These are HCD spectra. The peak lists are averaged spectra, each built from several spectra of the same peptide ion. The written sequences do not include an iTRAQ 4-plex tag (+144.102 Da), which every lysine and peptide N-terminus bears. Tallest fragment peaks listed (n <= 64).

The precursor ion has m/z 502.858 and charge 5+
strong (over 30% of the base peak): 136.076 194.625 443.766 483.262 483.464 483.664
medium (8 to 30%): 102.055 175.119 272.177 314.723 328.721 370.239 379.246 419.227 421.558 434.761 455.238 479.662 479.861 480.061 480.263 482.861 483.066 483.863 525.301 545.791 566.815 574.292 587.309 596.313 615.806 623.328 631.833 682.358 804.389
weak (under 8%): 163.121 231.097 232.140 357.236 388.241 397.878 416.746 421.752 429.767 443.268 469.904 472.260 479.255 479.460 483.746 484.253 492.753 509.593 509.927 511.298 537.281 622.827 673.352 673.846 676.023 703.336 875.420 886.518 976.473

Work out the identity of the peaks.
175.119 → y1 +R
388.241 → y3 +GR
194.625 → y3(2+)
416.746 → y6(2+) +KGD
545.791 → y8(2+) +EE
596.313 → y9(2+) +T
397.878 → y9(3+)
631.833 → y10(2+) +A
421.558 → y10(3+)
682.358 → y11(2+) +T
455.238 → y11(3+)
509.593 → y12(3+) +Y
492.753 → b6(2+)
574.292 → b7(2+) +Y
472.260 → y7-H2O(2+)
537.281 → y8-NH3(2+)
587.309 → y9-H2O(2+)
622.827 → y10-H2O(2+)
673.352 → y11-H2O(2+)
673.846 → y11-NH3(2+)
272.177 → b3-H3PO4(2+)
328.721 → b4-H3PO4(2+)
379.246 → b5-H3PO4(2+)
419.227 → b5-H2O(2+)
886.518 → b6-H3PO4
443.766 → b6-H3PO4(2+)
483.746 → b6-H2O(2+)
525.301 → b7-H3PO4(2+)
615.806 → b8-H2O(2+)
483.262 → precursor-H3PO4(5+)
231.097 → internal-TE
102.055 → immonium E
136.076 → immonium Y
483.464 → precursor-H3PO4(5+) iso1
483.664 → precursor-H3PO4(5+) iso2
483.863 → precursor-H3PO4(5+) iso3
484.253 → b6-H2O(2+) iso1
509.927 → y12(3+) iso1
623.328 → y10-H2O(2+) iso1

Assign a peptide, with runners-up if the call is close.
KGS[Phospho]ITEYTATEEKGDGRR (95%)

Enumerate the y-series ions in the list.
y1, y3, y6, y8, y9, y10, y11 and y12.